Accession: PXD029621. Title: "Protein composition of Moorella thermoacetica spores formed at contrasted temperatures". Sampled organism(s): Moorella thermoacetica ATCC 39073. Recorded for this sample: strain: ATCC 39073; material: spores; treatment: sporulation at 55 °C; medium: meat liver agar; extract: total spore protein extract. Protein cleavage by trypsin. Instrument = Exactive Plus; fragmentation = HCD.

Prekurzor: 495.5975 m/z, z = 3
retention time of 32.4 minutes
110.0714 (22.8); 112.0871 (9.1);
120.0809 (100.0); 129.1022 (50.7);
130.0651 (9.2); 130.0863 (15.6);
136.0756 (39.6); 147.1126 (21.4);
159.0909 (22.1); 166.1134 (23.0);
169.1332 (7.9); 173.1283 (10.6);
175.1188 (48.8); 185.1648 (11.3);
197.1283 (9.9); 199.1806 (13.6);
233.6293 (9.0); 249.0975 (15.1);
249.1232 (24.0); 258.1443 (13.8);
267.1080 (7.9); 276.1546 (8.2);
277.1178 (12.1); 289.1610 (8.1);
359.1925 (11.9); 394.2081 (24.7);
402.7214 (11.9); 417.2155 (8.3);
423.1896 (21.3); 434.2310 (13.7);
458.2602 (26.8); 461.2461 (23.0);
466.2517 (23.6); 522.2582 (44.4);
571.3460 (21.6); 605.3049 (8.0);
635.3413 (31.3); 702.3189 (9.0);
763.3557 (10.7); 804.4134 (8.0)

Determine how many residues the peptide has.
12 amino acid residues.

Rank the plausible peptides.
EHKIDNLLVM[Oxidation]EK [99%]

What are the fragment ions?
immonium H = 110.07; y1-H2O = 129.10; y1-NH3 = 130.09; y1 = 147.11; b2-H2O = 249.10; y2-H2O = 258.14; b2 = 267.11; y2 = 276.15; y3-CH4SO = 359.19; y3 = 423.19; y4-CH4SO = 458.26; y4 = 522.26; y5-CH4SO = 571.35; b5-H2O = 605.30; y5 = 635.34

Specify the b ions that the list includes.
b2.

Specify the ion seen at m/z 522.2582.
The peak at m/z 522.2582 is the ion y4, which here means the last 4 residues (VMEK), charge 1+.